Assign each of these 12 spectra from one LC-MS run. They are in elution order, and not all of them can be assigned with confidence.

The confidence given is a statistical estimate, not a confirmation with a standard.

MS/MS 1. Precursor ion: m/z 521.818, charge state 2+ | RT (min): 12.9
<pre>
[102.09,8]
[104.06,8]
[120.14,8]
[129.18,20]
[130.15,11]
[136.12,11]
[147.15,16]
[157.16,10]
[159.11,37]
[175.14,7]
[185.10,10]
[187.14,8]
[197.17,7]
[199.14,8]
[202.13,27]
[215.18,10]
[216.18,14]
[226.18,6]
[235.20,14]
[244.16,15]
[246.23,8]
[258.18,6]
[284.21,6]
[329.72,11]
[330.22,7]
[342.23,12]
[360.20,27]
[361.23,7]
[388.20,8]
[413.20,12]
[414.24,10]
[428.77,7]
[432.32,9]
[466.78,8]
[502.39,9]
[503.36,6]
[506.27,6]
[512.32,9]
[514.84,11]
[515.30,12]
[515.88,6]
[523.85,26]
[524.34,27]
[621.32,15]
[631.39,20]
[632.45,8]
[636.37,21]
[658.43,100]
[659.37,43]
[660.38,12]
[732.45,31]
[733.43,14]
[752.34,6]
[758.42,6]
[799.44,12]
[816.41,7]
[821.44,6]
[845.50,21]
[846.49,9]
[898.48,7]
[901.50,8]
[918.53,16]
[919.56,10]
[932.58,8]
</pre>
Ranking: {"TPLGTGGAIKK": "uncertain"}
Observed mass: 1041.621 Da
Fragment ions:
<pre>
[102.09,8] = unassigned
[104.06,8] = unassigned
[120.14,8] = unassigned
[129.18,20] = y1-18
[130.15,11] = unassigned
[136.12,11] = unassigned
[147.15,16] = y1
[157.16,10] = unassigned
[159.11,37] = unassigned
[175.14,7] = unassigned
[185.10,10] = unassigned
[187.14,8] = unassigned
[197.17,7] = unassigned
[199.14,8] = b2
[202.13,27] = unassigned
[215.18,10] = unassigned
[216.18,14] = unassigned
[226.18,6] = unassigned
[235.20,14] = unassigned
[244.16,15] = unassigned
[246.23,8] = unassigned
[258.18,6] = y2-17
[284.21,6] = a3
[329.72,11] = unassigned
[330.22,7] = unassigned
[342.23,12] = unassigned
[360.20,27] = unassigned
[361.23,7] = unassigned
[388.20,8] = y3
[413.20,12] = unassigned
[414.24,10] = unassigned
[428.77,7] = unassigned
[432.32,9] = unassigned
[466.78,8] = unassigned
[502.39,9] = unassigned
[503.36,6] = unassigned
[506.27,6] = unassigned
[512.32,9] = unassigned
[514.84,11] = unassigned
[515.30,12] = unassigned
[515.88,6] = unassigned
[523.85,26] = unassigned
[524.34,27] = unassigned
[621.32,15] = unassigned
[631.39,20] = unassigned
[632.45,8] = unassigned
[636.37,21] = unassigned
[658.43,100] = unassigned
[659.37,43] = unassigned
[660.38,12] = unassigned
[732.45,31] = unassigned
[733.43,14] = unassigned
[752.34,6] = unassigned
[758.42,6] = unassigned
[799.44,12] = unassigned
[816.41,7] = unassigned
[821.44,6] = unassigned
[845.50,21] = unassigned
[846.49,9] = unassigned
[898.48,7] = unassigned
[901.50,8] = unassigned
[918.53,16] = unassigned
[919.56,10] = unassigned
[932.58,8] = unassigned
</pre>

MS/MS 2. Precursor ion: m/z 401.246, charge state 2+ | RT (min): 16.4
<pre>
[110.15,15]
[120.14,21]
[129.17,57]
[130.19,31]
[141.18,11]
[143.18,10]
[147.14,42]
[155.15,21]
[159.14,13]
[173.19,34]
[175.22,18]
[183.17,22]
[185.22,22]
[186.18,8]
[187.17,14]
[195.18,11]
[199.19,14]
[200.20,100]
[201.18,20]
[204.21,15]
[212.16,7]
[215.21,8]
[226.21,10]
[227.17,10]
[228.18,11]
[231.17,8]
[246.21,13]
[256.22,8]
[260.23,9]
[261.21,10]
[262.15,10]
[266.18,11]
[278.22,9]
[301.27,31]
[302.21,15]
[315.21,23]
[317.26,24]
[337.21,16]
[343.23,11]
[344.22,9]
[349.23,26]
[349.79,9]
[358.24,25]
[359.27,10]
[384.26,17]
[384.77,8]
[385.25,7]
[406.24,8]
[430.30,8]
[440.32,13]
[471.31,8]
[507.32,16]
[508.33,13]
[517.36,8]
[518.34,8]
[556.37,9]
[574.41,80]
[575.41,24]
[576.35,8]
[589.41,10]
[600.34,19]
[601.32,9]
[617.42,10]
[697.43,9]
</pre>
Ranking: {"NIGSLGIK": "favoured"}
Observed mass: 800.477 Da
Fragment ions:
<pre>
[110.15,15] = unassigned
[120.14,21] = unassigned
[129.17,57] = y1-18
[130.19,31] = unassigned
[141.18,11] = unassigned
[143.18,10] = unassigned
[147.14,42] = y1
[155.15,21] = unassigned
[159.14,13] = unassigned
[173.19,34] = unassigned
[175.22,18] = unassigned
[183.17,22] = unassigned
[185.22,22] = unassigned
[186.18,8] = unassigned
[187.17,14] = unassigned
[195.18,11] = unassigned
[199.19,14] = unassigned
[200.20,100] = a2
[201.18,20] = unassigned
[204.21,15] = unassigned
[212.16,7] = unassigned
[215.21,8] = unassigned
[226.21,10] = unassigned
[227.17,10] = unassigned
[228.18,11] = b2
[231.17,8] = unassigned
[246.21,13] = unassigned
[256.22,8] = unassigned
[260.23,9] = y2
[261.21,10] = unassigned
[262.15,10] = unassigned
[266.18,11] = unassigned
[278.22,9] = unassigned
[301.27,31] = unassigned
[302.21,15] = unassigned
[315.21,23] = unassigned
[317.26,24] = y3
[337.21,16] = unassigned
[343.23,11] = unassigned
[344.22,9] = unassigned
[349.23,26] = unassigned
[349.79,9] = unassigned
[358.24,25] = unassigned
[359.27,10] = unassigned
[384.26,17] = unassigned
[384.77,8] = unassigned
[385.25,7] = unassigned
[406.24,8] = unassigned
[430.30,8] = y4
[440.32,13] = unassigned
[471.31,8] = unassigned
[507.32,16] = unassigned
[508.33,13] = unassigned
[517.36,8] = y5
[518.34,8] = unassigned
[556.37,9] = unassigned
[574.41,80] = y6
[575.41,24] = y6 M+1
[576.35,8] = unassigned
[589.41,10] = unassigned
[600.34,19] = unassigned
[601.32,9] = unassigned
[617.42,10] = unassigned
[697.43,9] = unassigned
</pre>

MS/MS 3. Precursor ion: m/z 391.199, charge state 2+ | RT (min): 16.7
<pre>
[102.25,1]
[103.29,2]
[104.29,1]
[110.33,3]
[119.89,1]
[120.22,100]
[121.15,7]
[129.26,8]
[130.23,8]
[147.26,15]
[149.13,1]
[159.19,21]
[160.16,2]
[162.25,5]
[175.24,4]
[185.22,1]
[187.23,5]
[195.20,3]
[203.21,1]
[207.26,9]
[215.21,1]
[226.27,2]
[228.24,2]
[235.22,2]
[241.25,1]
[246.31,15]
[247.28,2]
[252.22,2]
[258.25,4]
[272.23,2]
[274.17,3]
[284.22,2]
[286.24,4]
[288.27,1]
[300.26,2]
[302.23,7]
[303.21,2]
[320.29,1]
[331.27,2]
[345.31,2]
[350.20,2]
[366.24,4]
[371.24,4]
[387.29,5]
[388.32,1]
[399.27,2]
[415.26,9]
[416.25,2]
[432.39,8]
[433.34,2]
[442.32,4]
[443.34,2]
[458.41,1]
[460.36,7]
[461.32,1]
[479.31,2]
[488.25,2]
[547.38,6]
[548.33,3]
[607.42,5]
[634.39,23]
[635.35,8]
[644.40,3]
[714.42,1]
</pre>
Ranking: {"M(+15.99)STASLR": "outside chance"}
Observed mass: 780.383 Da
Fragment ions:
<pre>
[102.25,1] = unassigned
[103.29,2] = unassigned
[104.29,1] = unassigned
[110.33,3] = unassigned
[119.89,1] = unassigned
[120.22,100] = a1
[121.15,7] = unassigned
[129.26,8] = unassigned
[130.23,8] = unassigned
[147.26,15] = unassigned
[149.13,1] = unassigned
[159.19,21] = unassigned
[160.16,2] = unassigned
[162.25,5] = unassigned
[175.24,4] = y1
[185.22,1] = unassigned
[187.23,5] = unassigned
[195.20,3] = unassigned
[203.21,1] = unassigned
[207.26,9] = a2
[215.21,1] = unassigned
[226.27,2] = unassigned
[228.24,2] = unassigned
[235.22,2] = b2
[241.25,1] = unassigned
[246.31,15] = unassigned
[247.28,2] = unassigned
[252.22,2] = unassigned
[258.25,4] = unassigned
[272.23,2] = unassigned
[274.17,3] = unassigned
[284.22,2] = unassigned
[286.24,4] = unassigned
[288.27,1] = unassigned
[300.26,2] = unassigned
[302.23,7] = unassigned
[303.21,2] = unassigned
[320.29,1] = unassigned
[331.27,2] = unassigned
[345.31,2] = unassigned
[350.20,2] = unassigned
[366.24,4] = unassigned
[371.24,4] = unassigned
[387.29,5] = unassigned
[388.32,1] = unassigned
[399.27,2] = unassigned
[415.26,9] = unassigned
[416.25,2] = unassigned
[432.39,8] = unassigned
[433.34,2] = unassigned
[442.32,4] = unassigned
[443.34,2] = unassigned
[458.41,1] = unassigned
[460.36,7] = unassigned
[461.32,1] = unassigned
[479.31,2] = unassigned
[488.25,2] = unassigned
[547.38,6] = y5
[548.33,3] = y5 M+1
[607.42,5] = b6
[634.39,23] = y6
[635.35,8] = y6 M+1
[644.40,3] = unassigned
[714.42,1] = unassigned
</pre>

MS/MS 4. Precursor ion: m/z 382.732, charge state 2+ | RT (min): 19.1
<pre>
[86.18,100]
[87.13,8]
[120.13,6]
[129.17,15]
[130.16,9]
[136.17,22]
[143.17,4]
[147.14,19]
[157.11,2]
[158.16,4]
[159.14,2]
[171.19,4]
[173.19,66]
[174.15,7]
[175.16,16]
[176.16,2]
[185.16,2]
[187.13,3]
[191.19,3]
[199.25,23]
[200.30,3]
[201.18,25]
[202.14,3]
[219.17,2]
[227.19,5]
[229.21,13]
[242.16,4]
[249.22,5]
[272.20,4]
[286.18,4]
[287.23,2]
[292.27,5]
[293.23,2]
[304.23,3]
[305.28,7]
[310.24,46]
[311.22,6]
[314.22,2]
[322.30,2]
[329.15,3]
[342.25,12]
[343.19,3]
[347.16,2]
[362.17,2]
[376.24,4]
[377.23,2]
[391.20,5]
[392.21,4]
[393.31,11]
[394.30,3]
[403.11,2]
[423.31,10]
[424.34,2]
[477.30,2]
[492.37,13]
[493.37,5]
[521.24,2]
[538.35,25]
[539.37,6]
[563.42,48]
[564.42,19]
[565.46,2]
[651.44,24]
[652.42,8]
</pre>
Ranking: no reliable match
Observed mass: 763.449 Da

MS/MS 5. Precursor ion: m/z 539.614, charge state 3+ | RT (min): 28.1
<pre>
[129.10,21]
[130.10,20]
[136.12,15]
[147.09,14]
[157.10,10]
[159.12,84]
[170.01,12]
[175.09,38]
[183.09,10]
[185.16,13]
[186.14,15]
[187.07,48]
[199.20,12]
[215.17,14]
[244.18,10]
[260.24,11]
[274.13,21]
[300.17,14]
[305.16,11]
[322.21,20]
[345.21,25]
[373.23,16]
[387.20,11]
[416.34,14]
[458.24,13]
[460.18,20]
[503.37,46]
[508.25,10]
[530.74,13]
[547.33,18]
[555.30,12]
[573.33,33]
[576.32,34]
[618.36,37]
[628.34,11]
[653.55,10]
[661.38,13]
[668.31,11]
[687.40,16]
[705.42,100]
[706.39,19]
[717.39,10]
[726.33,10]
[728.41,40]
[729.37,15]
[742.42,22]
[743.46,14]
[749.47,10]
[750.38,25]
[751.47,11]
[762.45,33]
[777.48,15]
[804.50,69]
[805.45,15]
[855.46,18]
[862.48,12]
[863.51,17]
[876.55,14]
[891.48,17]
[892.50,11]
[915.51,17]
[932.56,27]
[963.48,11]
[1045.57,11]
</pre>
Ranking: {"KLQEENIWSDLNK": "favoured"}
Observed mass: 1615.820 Da
Fragment ions:
<pre>
[129.10,21] = y1-18
[130.10,20] = unassigned
[136.12,15] = unassigned
[147.09,14] = y1
[157.10,10] = unassigned
[159.12,84] = imm. W
[170.01,12] = unassigned
[175.09,38] = unassigned
[183.09,10] = unassigned
[185.16,13] = unassigned
[186.14,15] = unassigned
[187.07,48] = unassigned
[199.20,12] = unassigned
[215.17,14] = unassigned
[244.18,10] = y2-17
[260.24,11] = unassigned
[274.13,21] = unassigned
[300.17,14] = unassigned
[305.16,11] = unassigned
[322.21,20] = unassigned
[345.21,25] = unassigned
[373.23,16] = unassigned
[387.20,11] = unassigned
[416.34,14] = unassigned
[458.24,13] = unassigned
[460.18,20] = unassigned
[503.37,46] = unassigned
[508.25,10] = unassigned
[530.74,13] = unassigned
[547.33,18] = unassigned
[555.30,12] = unassigned
[573.33,33] = unassigned
[576.32,34] = y5
[618.36,37] = unassigned
[628.34,11] = b5
[653.55,10] = unassigned
[661.38,13] = unassigned
[668.31,11] = unassigned
[687.40,16] = unassigned
[705.42,100] = unassigned
[706.39,19] = unassigned
[717.39,10] = unassigned
[726.33,10] = unassigned
[728.41,40] = unassigned
[729.37,15] = unassigned
[742.42,22] = b6
[743.46,14] = b6 M+1
[749.47,10] = unassigned
[750.38,25] = unassigned
[751.47,11] = unassigned
[762.45,33] = y6
[777.48,15] = unassigned
[804.50,69] = unassigned
[805.45,15] = unassigned
[855.46,18] = b7
[862.48,12] = unassigned
[863.51,17] = unassigned
[876.55,14] = unassigned
[891.48,17] = unassigned
[892.50,11] = unassigned
[915.51,17] = unassigned
[932.56,27] = unassigned
[963.48,11] = unassigned
[1045.57,11] = unassigned
</pre>

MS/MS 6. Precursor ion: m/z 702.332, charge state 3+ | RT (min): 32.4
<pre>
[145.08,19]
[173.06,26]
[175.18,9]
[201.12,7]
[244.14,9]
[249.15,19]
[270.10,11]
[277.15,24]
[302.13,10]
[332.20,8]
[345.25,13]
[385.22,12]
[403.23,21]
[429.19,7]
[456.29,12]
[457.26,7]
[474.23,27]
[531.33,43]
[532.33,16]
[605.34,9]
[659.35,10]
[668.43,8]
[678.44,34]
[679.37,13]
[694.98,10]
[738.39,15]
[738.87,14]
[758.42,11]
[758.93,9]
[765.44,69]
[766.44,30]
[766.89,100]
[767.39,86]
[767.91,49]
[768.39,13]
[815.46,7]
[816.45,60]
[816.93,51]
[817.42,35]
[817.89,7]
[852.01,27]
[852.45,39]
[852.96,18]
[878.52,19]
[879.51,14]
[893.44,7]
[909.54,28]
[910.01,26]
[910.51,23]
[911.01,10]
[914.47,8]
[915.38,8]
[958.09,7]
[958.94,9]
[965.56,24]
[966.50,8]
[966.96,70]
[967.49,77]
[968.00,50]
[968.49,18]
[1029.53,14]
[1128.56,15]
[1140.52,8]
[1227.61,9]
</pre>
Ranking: unknown
Observed mass: 2103.974 Da

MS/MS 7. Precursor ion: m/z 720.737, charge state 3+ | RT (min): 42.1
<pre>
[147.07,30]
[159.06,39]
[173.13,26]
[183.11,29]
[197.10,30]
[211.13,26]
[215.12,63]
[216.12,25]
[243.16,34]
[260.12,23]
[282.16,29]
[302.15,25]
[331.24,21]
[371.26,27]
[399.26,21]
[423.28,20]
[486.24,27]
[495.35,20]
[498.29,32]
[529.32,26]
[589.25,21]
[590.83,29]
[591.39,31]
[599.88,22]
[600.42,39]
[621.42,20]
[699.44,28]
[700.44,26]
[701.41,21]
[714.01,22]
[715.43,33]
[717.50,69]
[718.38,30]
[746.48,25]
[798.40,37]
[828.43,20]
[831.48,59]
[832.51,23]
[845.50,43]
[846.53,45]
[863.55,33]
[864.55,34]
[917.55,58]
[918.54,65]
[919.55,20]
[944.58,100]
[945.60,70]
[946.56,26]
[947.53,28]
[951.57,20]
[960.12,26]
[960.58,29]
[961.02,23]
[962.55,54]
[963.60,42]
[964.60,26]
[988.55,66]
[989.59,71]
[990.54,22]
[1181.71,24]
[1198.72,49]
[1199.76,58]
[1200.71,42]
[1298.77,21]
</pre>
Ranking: {"EIGLVNHVVPLASLQEEALK at M+1": "probable"}
Modifications: none
Calculated monoisotopic mass: 2158.1998 Da
Matched intensity: 35%
Observed mass: 2159.189 Da (M+1 peak)
Fragment ions:
<pre>
[147.07,30] = y1
[159.06,39] = unassigned
[173.13,26] = unassigned
[183.11,29] = unassigned
[197.10,30] = unassigned
[211.13,26] = unassigned
[215.12,63] = a2
[216.12,25] = unassigned
[243.16,34] = b2
[260.12,23] = y2
[282.16,29] = b3-18
[302.15,25] = unassigned
[331.24,21] = y3
[371.26,27] = unassigned
[399.26,21] = unassigned
[423.28,20] = unassigned
[486.24,27] = unassigned
[495.35,20] = unassigned
[498.29,32] = unassigned
[529.32,26] = unassigned
[589.25,21] = y5
[590.83,29] = unassigned
[591.39,31] = unassigned
[599.88,22] = y11^2
[600.42,39] = unassigned
[621.42,20] = unassigned
[699.44,28] = unassigned
[700.44,26] = unassigned
[701.41,21] = unassigned
[714.01,22] = unassigned
[715.43,33] = unassigned
[717.50,69] = y6
[718.38,30] = y6 M+1
[746.48,25] = b7-17
[798.40,37] = unassigned
[828.43,20] = unassigned
[831.48,59] = unassigned
[832.51,23] = unassigned
[845.50,43] = b8-17
[846.53,45] = unassigned
[863.55,33] = unassigned
[864.55,34] = unassigned
[917.55,58] = y8
[918.54,65] = unassigned
[919.55,20] = unassigned
[944.58,100] = b9-17
[945.60,70] = b9-17 M+1
[946.56,26] = unassigned
[947.53,28] = unassigned
[951.57,20] = unassigned
[960.12,26] = unassigned
[960.58,29] = unassigned
[961.02,23] = unassigned
[962.55,54] = unassigned
[963.60,42] = unassigned
[964.60,26] = unassigned
[988.55,66] = y9
[989.59,71] = unassigned
[990.54,22] = unassigned
[1181.71,24] = y11-17
[1198.72,49] = y11
[1199.76,58] = unassigned
[1200.71,42] = unassigned
[1298.77,21] = unassigned
</pre>

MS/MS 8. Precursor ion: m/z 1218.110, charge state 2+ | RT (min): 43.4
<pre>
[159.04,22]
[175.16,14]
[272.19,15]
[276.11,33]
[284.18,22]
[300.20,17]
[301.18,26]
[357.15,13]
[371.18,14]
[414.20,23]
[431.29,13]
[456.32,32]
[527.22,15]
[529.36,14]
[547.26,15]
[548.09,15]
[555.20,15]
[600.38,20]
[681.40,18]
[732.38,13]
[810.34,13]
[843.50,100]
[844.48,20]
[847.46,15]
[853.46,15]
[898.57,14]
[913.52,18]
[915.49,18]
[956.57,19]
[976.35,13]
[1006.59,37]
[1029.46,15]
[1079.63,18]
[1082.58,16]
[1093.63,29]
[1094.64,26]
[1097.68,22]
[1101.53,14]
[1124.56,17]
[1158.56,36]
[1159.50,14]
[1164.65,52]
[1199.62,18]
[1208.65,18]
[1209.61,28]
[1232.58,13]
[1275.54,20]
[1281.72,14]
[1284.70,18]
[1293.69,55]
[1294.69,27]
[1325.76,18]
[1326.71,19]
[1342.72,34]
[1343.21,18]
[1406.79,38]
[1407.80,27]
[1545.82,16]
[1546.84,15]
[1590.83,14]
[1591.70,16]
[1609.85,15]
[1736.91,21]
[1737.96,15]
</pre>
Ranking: no peptide assigned
Observed mass: 2434.205 Da

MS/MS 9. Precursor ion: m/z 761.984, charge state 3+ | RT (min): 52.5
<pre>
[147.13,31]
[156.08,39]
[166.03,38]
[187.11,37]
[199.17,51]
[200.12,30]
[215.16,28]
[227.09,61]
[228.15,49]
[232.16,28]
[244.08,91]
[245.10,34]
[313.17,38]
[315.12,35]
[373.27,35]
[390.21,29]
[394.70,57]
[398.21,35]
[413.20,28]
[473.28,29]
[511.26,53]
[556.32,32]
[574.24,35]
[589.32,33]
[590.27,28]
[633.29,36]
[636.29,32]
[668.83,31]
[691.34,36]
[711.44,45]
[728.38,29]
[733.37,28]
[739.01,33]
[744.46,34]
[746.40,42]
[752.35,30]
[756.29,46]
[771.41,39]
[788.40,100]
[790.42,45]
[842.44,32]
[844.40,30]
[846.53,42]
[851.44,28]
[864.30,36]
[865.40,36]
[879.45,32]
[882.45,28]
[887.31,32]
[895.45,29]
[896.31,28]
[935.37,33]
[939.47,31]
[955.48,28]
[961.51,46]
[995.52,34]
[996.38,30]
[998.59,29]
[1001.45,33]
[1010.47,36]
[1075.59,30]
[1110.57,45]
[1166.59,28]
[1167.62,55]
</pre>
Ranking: unidentified
Observed mass: 2282.930 Da

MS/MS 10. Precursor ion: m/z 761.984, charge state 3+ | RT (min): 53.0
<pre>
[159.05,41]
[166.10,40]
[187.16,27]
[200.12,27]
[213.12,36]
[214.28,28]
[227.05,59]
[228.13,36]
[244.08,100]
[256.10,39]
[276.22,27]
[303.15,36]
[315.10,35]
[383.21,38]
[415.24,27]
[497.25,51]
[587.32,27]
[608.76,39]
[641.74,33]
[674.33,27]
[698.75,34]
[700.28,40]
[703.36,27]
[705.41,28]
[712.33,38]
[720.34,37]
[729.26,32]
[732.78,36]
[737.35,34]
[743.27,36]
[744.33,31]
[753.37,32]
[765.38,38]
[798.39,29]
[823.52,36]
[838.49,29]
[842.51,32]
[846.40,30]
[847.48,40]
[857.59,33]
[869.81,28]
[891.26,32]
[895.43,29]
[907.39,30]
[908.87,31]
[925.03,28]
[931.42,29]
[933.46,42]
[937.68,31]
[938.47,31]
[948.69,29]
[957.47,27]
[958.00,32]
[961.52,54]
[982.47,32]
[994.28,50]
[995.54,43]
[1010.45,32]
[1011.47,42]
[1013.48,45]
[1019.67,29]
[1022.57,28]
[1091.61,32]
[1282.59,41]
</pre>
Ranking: none found
Observed mass: 2282.930 Da

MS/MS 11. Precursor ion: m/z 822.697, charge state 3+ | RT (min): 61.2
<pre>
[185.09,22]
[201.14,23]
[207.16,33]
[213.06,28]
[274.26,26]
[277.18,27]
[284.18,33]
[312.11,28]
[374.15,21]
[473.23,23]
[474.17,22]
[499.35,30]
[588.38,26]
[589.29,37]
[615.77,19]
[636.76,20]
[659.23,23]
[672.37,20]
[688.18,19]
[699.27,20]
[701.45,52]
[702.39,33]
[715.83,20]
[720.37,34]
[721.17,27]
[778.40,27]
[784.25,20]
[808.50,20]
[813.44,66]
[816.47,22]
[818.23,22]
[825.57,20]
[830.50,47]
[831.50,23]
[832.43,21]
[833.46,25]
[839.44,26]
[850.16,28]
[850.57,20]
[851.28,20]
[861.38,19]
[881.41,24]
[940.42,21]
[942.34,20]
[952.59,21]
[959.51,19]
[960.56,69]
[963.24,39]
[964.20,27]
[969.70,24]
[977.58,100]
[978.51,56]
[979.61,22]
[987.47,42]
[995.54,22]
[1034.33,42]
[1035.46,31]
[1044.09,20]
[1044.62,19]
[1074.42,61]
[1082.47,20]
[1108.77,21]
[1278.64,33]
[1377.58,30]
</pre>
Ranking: unidentified
Observed mass: 2465.069 Da

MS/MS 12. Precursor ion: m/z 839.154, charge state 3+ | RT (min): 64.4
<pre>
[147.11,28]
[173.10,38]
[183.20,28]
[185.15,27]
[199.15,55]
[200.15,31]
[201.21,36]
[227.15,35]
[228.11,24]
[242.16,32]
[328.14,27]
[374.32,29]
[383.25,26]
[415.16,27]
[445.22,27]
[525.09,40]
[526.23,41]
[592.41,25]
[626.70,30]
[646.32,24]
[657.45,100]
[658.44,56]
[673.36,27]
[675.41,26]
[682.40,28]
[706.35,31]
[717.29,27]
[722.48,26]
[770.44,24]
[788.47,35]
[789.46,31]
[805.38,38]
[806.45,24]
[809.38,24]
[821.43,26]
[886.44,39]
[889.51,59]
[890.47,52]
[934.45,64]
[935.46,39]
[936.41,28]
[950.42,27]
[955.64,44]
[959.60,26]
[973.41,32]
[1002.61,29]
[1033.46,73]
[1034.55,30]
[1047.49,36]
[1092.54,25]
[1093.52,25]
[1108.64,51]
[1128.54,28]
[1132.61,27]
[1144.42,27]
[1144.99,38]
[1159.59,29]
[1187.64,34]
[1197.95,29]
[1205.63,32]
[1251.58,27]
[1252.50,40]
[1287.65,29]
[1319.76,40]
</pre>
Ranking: {"KPLMAYVTSTLIQLANIPSVNIK at M+1": "probable"}
Modifications: none
Calculated monoisotopic mass: 2513.4291 Da
Matched intensity: 20%
Observed mass: 2514.440 Da (M+1 peak)
Fragment ions:
<pre>
[147.11,28] = y1
[173.10,38] = unassigned
[183.20,28] = unassigned
[185.15,27] = unassigned
[199.15,55] = unassigned
[200.15,31] = unassigned
[201.21,36] = unassigned
[227.15,35] = unassigned
[228.11,24] = unassigned
[242.16,32] = y2-18
[328.14,27] = unassigned
[374.32,29] = y3
[383.25,26] = unassigned
[415.16,27] = unassigned
[445.22,27] = unassigned
[525.09,40] = unassigned
[526.23,41] = unassigned
[592.41,25] = unassigned
[626.70,30] = unassigned
[646.32,24] = unassigned
[657.45,100] = y6
[658.44,56] = y6 M+1
[673.36,27] = unassigned
[675.41,26] = unassigned
[682.40,28] = unassigned
[706.35,31] = unassigned
[717.29,27] = unassigned
[722.48,26] = unassigned
[770.44,24] = y7
[788.47,35] = unassigned
[789.46,31] = unassigned
[805.38,38] = unassigned
[806.45,24] = unassigned
[809.38,24] = unassigned
[821.43,26] = unassigned
[886.44,39] = unassigned
[889.51,59] = unassigned
[890.47,52] = unassigned
[934.45,64] = unassigned
[935.46,39] = unassigned
[936.41,28] = unassigned
[950.42,27] = unassigned
[955.64,44] = y9
[959.60,26] = unassigned
[973.41,32] = unassigned
[1002.61,29] = unassigned
[1033.46,73] = unassigned
[1034.55,30] = unassigned
[1047.49,36] = unassigned
[1092.54,25] = b10
[1093.52,25] = unassigned
[1108.64,51] = unassigned
[1128.54,28] = b21^2
[1132.61,27] = unassigned
[1144.42,27] = unassigned
[1144.99,38] = y21^2
[1159.59,29] = unassigned
[1187.64,34] = unassigned
[1197.95,29] = unassigned
[1205.63,32] = b11
[1251.58,27] = unassigned
[1252.50,40] = unassigned
[1287.65,29] = unassigned
[1319.76,40] = unassigned
</pre>

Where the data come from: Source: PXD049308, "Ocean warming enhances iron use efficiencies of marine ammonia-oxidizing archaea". Organism of origin: Nitrosopumilus maritimus SCM1. The digestion used trypsin. Mass spectrometer: Orbitrap Fusion. Fragment masses are of low resolution, good to about 0.5 m/z.